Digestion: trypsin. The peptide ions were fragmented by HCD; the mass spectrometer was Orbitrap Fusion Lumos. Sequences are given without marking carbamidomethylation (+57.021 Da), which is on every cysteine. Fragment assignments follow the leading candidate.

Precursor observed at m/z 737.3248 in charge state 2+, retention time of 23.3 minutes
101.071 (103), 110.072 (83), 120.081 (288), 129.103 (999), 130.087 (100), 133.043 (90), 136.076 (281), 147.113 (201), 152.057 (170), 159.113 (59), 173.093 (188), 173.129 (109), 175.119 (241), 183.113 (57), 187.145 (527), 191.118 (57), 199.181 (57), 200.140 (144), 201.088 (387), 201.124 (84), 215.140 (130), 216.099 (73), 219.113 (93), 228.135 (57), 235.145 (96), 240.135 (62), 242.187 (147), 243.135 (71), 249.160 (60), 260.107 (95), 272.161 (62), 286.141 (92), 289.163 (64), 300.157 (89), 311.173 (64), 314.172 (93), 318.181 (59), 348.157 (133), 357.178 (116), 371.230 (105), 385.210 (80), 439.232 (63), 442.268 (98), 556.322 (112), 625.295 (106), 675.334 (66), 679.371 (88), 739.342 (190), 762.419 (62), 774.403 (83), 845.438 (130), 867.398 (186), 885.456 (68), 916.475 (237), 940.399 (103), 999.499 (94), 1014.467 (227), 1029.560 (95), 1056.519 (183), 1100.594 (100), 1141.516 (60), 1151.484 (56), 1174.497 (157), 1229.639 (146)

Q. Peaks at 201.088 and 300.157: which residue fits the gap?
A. Observed 99.069, residue mass 99.068, matched to valine (V).

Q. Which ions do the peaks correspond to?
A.
101.071: immonium Q
120.081: immonium F
133.043: immonium C(cam)
136.076: immonium Y
173.093: a2
175.119: y1
201.088: b2
272.161: a3
300.157: b3
439.232: y3
625.295: y5
739.342: y6
867.398: y7
1014.467: y8
1174.497: y9

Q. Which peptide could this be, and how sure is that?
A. AEVCFQNGEYTR
Conf.: 0.99
Other contenders: none close